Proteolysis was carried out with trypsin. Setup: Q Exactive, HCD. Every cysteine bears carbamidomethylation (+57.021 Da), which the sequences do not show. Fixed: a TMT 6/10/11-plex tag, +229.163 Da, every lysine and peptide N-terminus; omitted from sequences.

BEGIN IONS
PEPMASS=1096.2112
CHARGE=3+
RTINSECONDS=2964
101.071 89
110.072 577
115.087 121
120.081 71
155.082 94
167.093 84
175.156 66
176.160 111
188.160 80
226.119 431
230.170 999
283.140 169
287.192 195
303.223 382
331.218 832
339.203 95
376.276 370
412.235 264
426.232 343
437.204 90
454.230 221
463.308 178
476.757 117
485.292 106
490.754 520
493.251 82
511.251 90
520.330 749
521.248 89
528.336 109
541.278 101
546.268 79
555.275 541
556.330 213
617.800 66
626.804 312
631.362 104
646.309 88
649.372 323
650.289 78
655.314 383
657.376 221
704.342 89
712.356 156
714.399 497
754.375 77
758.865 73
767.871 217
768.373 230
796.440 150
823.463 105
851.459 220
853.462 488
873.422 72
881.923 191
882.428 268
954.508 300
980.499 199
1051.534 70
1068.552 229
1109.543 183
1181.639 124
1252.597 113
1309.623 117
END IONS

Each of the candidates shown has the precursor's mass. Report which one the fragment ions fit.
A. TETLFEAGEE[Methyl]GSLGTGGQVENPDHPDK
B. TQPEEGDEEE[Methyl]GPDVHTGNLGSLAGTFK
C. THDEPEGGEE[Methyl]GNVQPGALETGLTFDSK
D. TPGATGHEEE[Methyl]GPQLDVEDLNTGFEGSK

(D)

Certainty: strong
Assigned peaks:
  101.071 immonium Q
  110.072 immonium H
  120.081 immonium F
  155.082 internal-PG
  226.119 internal-PQ
  230.170 cleaved tag
  283.140 internal-GPQ
  303.223 a1
  331.218 b1
  339.203 internal-PQL
  376.276 y1
  426.232 b7++
  454.230 internal-PQLD
  463.308 y2
  485.292 b3
  490.754 b8++
  520.330 y3
  521.248 internal-PGATGH
  528.336 a4
  546.268 b9-H2O++
  555.275 b9++
  556.330 b4
  617.800 b10-H2O++
  626.804 b10++
  631.362 y4-H2O
  646.309 b11-H2O++
  649.372 y4
  655.314 b11++
  657.376 b5
  714.399 b6
  754.375 y12-NH3++
  758.865 b13-H2O++
  767.871 b13++
  768.373 b13++ 13C
  796.440 y5
  823.463 a7
  851.459 b7
  853.462 y6
  881.923 b15++
  882.428 b15++ 13C
  954.508 y7
  980.499 b8
  1051.534 y8-NH3
  1068.552 y8
  1109.543 b9
  1181.639 y9
  1252.597 b10
  1309.623 b11